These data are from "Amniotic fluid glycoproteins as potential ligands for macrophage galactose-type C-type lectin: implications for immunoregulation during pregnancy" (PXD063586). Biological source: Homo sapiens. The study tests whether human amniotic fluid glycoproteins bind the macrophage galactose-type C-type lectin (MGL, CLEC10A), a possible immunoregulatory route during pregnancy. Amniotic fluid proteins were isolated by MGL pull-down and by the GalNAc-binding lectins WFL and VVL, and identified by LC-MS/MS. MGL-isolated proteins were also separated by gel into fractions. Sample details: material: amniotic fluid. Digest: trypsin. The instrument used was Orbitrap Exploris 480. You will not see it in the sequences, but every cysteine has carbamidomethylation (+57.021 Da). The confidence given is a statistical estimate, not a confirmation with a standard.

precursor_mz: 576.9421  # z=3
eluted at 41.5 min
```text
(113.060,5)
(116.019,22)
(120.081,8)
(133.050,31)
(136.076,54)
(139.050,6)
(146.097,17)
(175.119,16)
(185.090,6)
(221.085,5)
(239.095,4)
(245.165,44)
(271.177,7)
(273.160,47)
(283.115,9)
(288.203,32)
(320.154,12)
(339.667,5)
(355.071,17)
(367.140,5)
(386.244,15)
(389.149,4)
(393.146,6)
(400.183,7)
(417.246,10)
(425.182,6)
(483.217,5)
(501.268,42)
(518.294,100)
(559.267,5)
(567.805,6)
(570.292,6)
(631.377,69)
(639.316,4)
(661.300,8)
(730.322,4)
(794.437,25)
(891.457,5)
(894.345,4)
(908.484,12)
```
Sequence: (+26)-VFLDCCNYITELR 90%
Modified residues: an acetaldehyde adduct on the N-terminus
Mass error: +1.9 ppm
Bonds covered: 11 of 12
Protein: Complement C3 (C3, P01024)
Location: 723-735
Protein's organism: Homo sapiens
Measured neutral mass: 1727.804 Da
Residues the ladder does not order: V1-F2
Identified fragments:
```text
(113.060,5) "?"
(116.019,22) "?"
(120.081,8) "imm(F)"
(133.050,31) "?"
(136.076,54) "imm(Y)"
(139.050,6) "?"
(146.097,17) "?"
(175.119,16) "y1"
(185.090,6) "?"
(221.085,5) "?"
(239.095,4) "?"
(245.165,44) "a2"
(271.177,7) "y2-NH3"
(273.160,47) "b2"
(283.115,9) "?"
(288.203,32) "y2"
(320.154,12) "?"
(339.667,5) "?"
(355.071,17) "?"
(367.140,5) "?"
(386.244,15) "b3"
(389.149,4) "LDC internal"
(393.146,6) "?"
(400.183,7) "?"
(417.246,10) "y3"
(425.182,6) "?"
(483.217,5) "?"
(501.268,42) "b4"
(518.294,100) "y4"
(559.267,5) "?"
(567.805,6) "?"
(570.292,6) "?"
(631.377,69) "y5"
(639.316,4) "?"
(661.300,8) "b5"
(730.322,4) "?"
(794.437,25) "y6"
(891.457,5) "y7-NH3"
(894.345,4) "?"
(908.484,12) "y7"
```